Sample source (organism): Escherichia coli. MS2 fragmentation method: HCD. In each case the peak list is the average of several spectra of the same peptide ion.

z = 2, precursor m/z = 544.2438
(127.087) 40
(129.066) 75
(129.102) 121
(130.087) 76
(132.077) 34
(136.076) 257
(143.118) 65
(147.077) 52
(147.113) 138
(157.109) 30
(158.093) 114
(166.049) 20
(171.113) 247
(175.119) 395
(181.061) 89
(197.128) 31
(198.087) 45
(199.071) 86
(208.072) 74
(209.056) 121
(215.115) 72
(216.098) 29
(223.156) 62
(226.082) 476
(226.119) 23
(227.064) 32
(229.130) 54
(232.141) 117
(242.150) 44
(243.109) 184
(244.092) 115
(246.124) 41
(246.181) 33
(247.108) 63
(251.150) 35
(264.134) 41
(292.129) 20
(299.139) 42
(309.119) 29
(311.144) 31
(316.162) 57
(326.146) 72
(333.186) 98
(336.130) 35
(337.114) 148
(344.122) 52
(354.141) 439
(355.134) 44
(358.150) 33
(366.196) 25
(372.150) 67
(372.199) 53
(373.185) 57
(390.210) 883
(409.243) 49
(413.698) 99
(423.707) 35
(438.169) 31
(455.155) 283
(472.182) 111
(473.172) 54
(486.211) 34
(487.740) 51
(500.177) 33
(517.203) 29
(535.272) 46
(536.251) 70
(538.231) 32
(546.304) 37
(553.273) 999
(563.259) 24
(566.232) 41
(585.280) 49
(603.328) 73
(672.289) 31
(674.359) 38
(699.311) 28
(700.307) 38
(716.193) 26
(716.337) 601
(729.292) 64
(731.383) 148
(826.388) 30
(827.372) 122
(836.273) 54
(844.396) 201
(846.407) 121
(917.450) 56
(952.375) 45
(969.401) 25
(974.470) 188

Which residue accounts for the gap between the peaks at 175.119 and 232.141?
The residue matching the gap of 57.022 is glycine (G), residue mass 57.021.

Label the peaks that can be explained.
y(1) +R = 175.12; y(2) +G = 232.14; y(3) +T = 333.19; y(4) +G = 390.21; y(5) +Y = 553.27; y(6) +Y = 716.34; y(7) +Q = 844.40; b(2) +EN = 244.09; b(3) +Q = 372.15; y(1)-H2O = 157.11; y(1)-NH3 = 158.09; y(2)-NH3 = 215.12; y(3)-NH3 = 316.16; y(4)-H2O = 372.20; y(4)-NH3 = 373.19; y(5)-NH3 = 536.25; y(6)-NH3 = 699.31; y(7)-H2O = 826.39; y(7)-NH3 = 827.37; y(7)-H2O^2 = 413.70; b(2)-H2O = 226.08; b(2)-NH3 = 227.06; b(3)-H2O = 354.14; b(4)-H2O = 517.20; a(2) = 216.10; internal NQ = 243.11; internal QY-CO = 264.13; internal QY = 292.13; Imm-Y = 136.08

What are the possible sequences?
ENQYYGTGR (0.99)

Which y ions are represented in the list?
y1, y2, y3, y4, y5, y6 and y7.